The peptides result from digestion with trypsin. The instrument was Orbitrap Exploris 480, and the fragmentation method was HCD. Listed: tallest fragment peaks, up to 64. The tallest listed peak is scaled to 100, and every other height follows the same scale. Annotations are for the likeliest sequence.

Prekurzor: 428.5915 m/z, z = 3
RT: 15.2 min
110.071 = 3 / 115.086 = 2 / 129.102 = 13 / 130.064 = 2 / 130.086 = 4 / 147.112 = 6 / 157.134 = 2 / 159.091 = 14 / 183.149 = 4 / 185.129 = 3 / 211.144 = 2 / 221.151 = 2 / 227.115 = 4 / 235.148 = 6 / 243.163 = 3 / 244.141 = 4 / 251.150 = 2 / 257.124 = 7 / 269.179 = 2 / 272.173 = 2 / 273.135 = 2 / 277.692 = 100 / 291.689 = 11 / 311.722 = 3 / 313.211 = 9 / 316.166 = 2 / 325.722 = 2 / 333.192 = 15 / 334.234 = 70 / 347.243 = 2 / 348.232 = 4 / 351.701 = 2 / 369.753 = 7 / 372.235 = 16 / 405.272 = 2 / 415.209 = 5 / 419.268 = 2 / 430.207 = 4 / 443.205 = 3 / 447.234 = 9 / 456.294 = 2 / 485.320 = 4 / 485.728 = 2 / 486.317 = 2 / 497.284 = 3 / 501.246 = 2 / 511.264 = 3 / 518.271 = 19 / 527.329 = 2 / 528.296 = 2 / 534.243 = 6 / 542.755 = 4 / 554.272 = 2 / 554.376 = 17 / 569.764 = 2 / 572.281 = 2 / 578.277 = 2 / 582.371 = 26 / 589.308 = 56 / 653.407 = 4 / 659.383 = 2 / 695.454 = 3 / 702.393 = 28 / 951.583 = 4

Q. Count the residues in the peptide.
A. Its length is 11 residues.

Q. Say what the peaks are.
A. 147.112 = y1 +K, 333.192 = y2 +W, 447.234 = y3 +N, 518.271 = y4 +A, 589.308 = y5 +A, 702.393 = y6 +I, 351.701 = y6²⁺, 244.141 = b2 +SR, 372.235 = b3 +K, 235.148 = b4²⁺ +P, 582.371 = b5 +I, 291.689 = b5²⁺, 695.454 = b6 +I, 348.232 = b6²⁺, 419.268 = b8²⁺ +AA, 129.102 = y1-H2O, 130.086 = y1-NH3, 316.166 = y2-NH3, 430.207 = y3-NH3, 501.246 = y4-NH3, 572.281 = y5-NH3, 227.115 = b2-NH3, 554.376 = a5, 157.134 = internal IA-CO, 183.149 = internal PI-CO, 185.129 = internal IA, 211.144 = internal PI, 257.124 = internal AAN, 443.205 = internal AANW, 159.091 = W immonium

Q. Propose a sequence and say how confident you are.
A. SRKPIIAANWK
Estimated confidence: very strong, 99%
Could also be: none

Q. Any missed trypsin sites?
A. 1 missed: after R2.

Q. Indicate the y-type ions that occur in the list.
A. y1, y2, y3, y4, y5 and y6.

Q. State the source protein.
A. Triosephosphate isomerase (tpiA, B2UP29), residues 2 to 12.